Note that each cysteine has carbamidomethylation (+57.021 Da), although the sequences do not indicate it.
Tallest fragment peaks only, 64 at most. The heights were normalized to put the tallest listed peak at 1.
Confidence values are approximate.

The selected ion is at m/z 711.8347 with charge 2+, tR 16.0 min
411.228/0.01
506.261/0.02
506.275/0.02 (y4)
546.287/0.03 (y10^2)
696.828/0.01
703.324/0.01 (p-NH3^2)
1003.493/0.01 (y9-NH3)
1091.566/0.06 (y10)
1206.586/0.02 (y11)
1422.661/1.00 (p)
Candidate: SQ(+0.98)DAAESARPYAR - fair, 80%; alternatively SQDAAESARPYAR as its M+1 isotope - speculative, 5%
The 1 Da shift has two readings: isotope or deamidation.
Organism: Caulobacter vibrioides

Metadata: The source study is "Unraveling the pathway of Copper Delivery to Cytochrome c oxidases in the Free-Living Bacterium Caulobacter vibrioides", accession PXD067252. The sample was taken from Caulobacter vibrioides NA1000. The sample: strain: NA1000; material: whole cells. Proteins were cut into peptides with trypsin. Analysis was carried out on timsTOF Pro.